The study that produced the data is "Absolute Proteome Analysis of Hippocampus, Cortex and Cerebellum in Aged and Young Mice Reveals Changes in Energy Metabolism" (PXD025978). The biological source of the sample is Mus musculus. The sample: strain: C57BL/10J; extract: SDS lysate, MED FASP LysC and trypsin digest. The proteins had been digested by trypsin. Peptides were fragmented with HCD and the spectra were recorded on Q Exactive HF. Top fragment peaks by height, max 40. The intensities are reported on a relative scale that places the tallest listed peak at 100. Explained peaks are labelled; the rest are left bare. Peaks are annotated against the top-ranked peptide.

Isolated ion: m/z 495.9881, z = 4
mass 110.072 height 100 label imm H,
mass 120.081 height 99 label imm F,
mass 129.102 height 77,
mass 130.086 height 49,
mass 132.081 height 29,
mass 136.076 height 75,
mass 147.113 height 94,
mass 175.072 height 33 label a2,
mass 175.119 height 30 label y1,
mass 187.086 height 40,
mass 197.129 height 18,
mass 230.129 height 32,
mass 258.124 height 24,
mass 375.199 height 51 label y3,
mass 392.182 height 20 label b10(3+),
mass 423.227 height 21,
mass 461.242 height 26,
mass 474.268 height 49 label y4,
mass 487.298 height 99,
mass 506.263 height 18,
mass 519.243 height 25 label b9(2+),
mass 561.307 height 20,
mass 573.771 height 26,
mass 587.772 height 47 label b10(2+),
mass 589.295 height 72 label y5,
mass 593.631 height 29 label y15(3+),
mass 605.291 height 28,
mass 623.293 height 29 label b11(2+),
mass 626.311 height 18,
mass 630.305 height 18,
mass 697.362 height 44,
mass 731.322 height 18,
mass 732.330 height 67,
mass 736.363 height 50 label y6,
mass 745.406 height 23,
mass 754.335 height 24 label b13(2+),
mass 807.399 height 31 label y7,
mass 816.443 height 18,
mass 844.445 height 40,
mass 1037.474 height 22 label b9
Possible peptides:
1. DSNARHNLEHAFDVAER, confident
Calculated monoisotopic mass: 1979.9198 Da; Matched intensity: 43%; Bonds covered: 8 of 16; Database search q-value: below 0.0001; Order taken from the database: D1-S2, N3-E9, A15-E16